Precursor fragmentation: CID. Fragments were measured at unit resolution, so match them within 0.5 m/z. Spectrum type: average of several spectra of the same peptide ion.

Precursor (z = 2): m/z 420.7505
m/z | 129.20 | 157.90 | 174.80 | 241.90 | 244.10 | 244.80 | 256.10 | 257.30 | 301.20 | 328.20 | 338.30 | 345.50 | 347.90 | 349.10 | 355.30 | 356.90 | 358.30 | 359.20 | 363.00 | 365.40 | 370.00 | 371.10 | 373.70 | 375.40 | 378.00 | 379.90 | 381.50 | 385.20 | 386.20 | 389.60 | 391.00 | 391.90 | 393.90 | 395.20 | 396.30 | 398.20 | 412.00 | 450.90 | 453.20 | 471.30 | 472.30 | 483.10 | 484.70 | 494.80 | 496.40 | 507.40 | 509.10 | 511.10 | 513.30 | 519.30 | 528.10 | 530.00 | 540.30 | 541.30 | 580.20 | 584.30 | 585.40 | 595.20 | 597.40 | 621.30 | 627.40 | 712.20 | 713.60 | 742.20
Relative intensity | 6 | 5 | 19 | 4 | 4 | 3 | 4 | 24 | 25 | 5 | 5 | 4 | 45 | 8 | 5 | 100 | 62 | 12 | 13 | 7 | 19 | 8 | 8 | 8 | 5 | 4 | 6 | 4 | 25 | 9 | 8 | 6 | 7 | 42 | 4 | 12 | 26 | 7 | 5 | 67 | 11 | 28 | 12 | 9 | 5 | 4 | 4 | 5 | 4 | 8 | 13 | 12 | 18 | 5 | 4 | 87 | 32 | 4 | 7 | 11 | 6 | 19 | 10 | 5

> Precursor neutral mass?
The expression (m/z − 1.00728) × 2 evaluates to 839.486 Da.

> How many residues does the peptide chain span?
Residues: 9.

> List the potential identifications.
GAQLIGGPK, probability 99%

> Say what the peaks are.
mz,ion
244.10,y2
301.20,y3
358.30,y4
471.30,y5
584.30,y6
712.20,y7
356.90,y7^2+
257.30,b3
370.00,b4
483.10,b5
540.30,b6
597.40,b7
580.20,b7-17
412.00,p-18^2+
359.20,y4 isotope
472.30,y5 isotope
541.30,b6 isotope
585.40,y6 isotope

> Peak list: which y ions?
y2, y3, y4, y5, y6 and y7.

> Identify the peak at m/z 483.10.
The ion b5 accounts for m/z 483.10: the first 5 residues (GAQLI), charge 1+.

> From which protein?
Uncharacterized inner membrane transporter YicL (yicL, P31437), residues 239 to 247.